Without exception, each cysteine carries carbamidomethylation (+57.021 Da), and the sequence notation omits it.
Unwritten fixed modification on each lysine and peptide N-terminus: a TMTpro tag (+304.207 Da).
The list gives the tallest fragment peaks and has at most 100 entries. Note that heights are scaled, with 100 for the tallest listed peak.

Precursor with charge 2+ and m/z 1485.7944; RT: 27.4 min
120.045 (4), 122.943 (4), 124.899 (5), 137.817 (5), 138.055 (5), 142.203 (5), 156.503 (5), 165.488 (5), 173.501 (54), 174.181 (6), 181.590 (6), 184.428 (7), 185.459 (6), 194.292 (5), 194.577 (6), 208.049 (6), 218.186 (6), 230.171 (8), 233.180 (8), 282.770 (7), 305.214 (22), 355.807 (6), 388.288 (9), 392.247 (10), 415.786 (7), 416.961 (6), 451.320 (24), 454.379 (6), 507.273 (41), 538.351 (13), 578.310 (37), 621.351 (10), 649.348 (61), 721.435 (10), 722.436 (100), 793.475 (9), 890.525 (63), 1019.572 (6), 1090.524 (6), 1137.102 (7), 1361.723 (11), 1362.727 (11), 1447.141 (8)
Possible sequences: {"SDAAPAASDSKPSSAEPAPSSK": "firm, 99%"}
Calculated mass: 2969.5763 Da
Intensity explained: 66%
Bonds covered: 12 of 21
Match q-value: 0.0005
Protein: Brain abundant, membrane attached signal protein 1 (Basp1, A0ABK0LPS0)
Location: 158-179
Taxon: Rattus norvegicus
Order not shown by the fragments: P5-D9, S10-K11, P12-A15, P19-S20
Peak annotations:
mz,ion
451.32,y1
538.35,y2
722.44,y4
793.48,y5
890.53,y6
1019.57,y7
1361.72,y11
392.25,b1
507.27,b2
578.31,b3
649.35,b4
1090.52,b9
621.35,a4
305.21,cleaved tag
1362.73,y11 13C

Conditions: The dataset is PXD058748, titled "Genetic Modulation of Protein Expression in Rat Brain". The sample under study is from Rattus norvegicus. Experimental condition: material: whole brain. Enzyme: trypsin. Fragmentation: HCD; instrument: Orbitrap Fusion.